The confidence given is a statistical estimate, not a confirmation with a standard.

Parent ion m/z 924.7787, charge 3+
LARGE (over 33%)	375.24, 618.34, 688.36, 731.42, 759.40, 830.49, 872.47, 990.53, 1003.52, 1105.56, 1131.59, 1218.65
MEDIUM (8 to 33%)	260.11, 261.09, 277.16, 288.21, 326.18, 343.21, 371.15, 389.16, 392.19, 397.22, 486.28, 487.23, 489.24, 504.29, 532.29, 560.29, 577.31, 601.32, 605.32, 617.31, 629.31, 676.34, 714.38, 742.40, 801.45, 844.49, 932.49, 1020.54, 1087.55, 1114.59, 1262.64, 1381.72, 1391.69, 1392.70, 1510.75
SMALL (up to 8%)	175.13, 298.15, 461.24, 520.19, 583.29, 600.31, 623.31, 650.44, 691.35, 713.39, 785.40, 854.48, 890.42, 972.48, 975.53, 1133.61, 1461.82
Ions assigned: 175.13 (y1) | 288.21 (y2) | 375.24 (y3) | 504.29 (y4) | 618.34 (y5) | 731.42 (y6) | 830.49 (y7) | 990.53 (y8) | 1105.56 (y9) | 1218.65 (y10) | 1381.72 (y11) | 691.35 (y11^2+) | 1510.75 (y12) | 397.22 (b4) | 560.29 (b5) | 688.36 (b6) | 759.40 (b7) | 872.47 (b8) | 1003.52 (b9) | 1131.59 (b10) | 1262.64 (b11) | 1391.69 (b12) | 486.28 (y4-18) | 487.23 (y4-17) | 600.31 (y5-18) | 601.32 (y5-17) | 713.39 (y6-18) | 714.38 (y6-17) | 1087.55 (y9-18) | 742.40 (b7-17) | 854.48 (b8-18) | 1114.59 (b10-17) | 532.29 (a5) | 844.49 (a8) | 975.53 (a9) | 1392.70 (b12 isotope)
Best candidate: APVEYQALMQMEYLDC[Carbamidomethyl]VINESLR, confident, 99%
Modified residues: carbamidomethylation on C16
Molecular formula: C120H190N30O39S3
Mass error: +6.3 ppm
Intensity explained: 77%
Backbone bonds with an ion: 19 of 22
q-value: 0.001
From protein: Cytochrome P450 3A (LOC115579252, A0A671TVE8)
Species: Sparus aurata
Order not fixed by the main ion series: A1-E4

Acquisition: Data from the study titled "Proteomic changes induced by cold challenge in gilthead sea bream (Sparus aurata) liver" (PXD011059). The sample analysed here came from Sparus aurata. Experimental condition: material: liver (pool of three fish); time: t0 (start, 18 °C); medium: experimental feed formulation; setting: recirculating aquaculture system tanks; extract: urea/thiourea/CHAPS protein extract, filter-aided tryptic digest. Proteolysis: trypsin. Data were collected on Q-Tof Ultima. Fragments were measured at unit resolution, so match them within 0.5 m/z.